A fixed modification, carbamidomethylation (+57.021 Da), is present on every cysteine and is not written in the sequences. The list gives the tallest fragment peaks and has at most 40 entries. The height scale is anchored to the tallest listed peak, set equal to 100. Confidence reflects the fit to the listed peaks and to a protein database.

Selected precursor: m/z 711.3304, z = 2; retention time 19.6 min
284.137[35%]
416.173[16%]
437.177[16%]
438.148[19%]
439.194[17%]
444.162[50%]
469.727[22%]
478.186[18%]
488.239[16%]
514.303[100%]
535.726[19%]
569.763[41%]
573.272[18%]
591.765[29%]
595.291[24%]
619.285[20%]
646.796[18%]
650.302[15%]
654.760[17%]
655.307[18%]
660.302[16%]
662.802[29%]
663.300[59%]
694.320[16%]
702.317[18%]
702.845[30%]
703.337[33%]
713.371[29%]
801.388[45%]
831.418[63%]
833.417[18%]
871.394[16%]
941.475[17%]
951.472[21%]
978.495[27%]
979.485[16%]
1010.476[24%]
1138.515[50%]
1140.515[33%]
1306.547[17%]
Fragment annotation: {"514.303": "y4", "831.418": "y7", "978.495": "y8", "1138.515": "y9", "569.763": "y9++", "662.802": "y10++", "284.137": "b2", "444.162": "b3", "416.173": "a3", "702.317": "prec-H2O++"}
Hits:
1) PWCFTTDPNKR (0.99)
PTMs: only the fixed ones; Chemical formula: C63H92N18O18S; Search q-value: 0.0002

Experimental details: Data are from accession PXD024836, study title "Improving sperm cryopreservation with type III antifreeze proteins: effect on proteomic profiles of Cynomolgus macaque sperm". The sample: organism: Macaca fascicularis; material: sperm. Peptides were generated by digestion with trypsin. Spectrometer: timsTOF Pro.